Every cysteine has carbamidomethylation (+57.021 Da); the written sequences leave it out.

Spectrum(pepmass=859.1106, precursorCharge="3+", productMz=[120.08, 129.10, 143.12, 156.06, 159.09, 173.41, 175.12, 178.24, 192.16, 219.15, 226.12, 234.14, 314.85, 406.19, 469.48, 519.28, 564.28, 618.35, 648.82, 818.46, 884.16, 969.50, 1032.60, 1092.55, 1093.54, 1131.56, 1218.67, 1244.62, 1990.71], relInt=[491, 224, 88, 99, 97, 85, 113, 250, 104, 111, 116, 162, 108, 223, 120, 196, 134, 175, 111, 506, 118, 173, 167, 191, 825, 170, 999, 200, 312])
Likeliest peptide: VADKPLTEDQM[Oxidation]IGETLSIVLGDSK
Certainty: 90%
Not ruled out: none
Chemical formula: C110H187N27O41S; Error: +0.0 ppm; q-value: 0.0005; Protein: Uncharacterized protein LOC113496851 (LOC113496851, A0A7E5VUK0); Protein positions: 513-536; Species: Trichoplusia ni
What each peak is:
  129.10 y1-H2O
  143.12 a2
  234.14 y2
  406.19 y4
  519.28 y5
  618.35 y6
  818.46 y8
  969.50 b9
  1032.60 y10
  1218.67 y12

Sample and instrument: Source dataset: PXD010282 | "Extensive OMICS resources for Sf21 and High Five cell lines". The study covers Spodoptera frugiperda and Trichoplusia ni. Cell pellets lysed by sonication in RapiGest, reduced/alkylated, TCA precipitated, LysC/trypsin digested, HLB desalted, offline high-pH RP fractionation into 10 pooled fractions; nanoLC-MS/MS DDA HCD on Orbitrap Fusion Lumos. Experimental condition: strain: High Five; material: cells; extract: tryptic peptides, high pH reversed-phase prefractionated; method: MaxQuant Andromeda peak list, HCD FTMS. Protease used: trypsin. These are deconvoluted peaks, so an ion of higher charge, the precursor included, can appear at its 1+ m/z.